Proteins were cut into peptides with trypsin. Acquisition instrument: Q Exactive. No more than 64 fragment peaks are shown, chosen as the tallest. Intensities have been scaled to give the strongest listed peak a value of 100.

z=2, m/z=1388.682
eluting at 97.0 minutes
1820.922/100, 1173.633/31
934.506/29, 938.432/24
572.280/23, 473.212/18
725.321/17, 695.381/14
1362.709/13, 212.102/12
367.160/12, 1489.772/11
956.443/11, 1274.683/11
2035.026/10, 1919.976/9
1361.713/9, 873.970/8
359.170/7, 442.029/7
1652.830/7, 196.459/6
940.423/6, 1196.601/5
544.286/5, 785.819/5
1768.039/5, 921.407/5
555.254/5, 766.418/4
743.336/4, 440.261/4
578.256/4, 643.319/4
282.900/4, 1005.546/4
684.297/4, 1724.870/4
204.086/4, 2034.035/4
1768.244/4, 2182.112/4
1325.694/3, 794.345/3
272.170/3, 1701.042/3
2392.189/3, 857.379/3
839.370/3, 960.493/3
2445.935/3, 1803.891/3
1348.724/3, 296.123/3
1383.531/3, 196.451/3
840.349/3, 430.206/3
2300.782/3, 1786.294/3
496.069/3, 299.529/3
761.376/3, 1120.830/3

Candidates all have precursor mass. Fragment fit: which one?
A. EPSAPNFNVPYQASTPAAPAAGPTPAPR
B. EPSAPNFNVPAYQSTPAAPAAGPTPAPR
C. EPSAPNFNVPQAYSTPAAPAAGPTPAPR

Choice B, EPSAPNFNVPAYQSTPAAPAAGPTPAPR.

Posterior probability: 0.99
Marked peaks: 1820.922: y19, 1173.633: y13, 934.506: y10, 938.432: b9-H2O, 572.280: internal PNFNV, 473.212: internal PNFN, 725.321: b7-H2O, 695.381: y7, 1362.709: y15 13C, 212.102: internal PN, 367.160: b4-H2O, 1489.772: y16, 956.443: b9, 1274.683: y14, 1919.976: y20, 1361.713: y15, 359.170: internal PNF, 1652.830: y17, 1196.601: y24²⁺, 766.418: y8, 743.336: b7, 440.261: y4, 578.256: b6-H2O, 1005.546: y11, 2034.035: y21, 272.170: y2, 2392.189: y24, 857.379: b8, 839.370: b8-H2O, 960.493: y20²⁺, 1803.891: y19-NH3, 296.123: b3-H2O, 840.349: b8-NH3, 430.206: internal APNF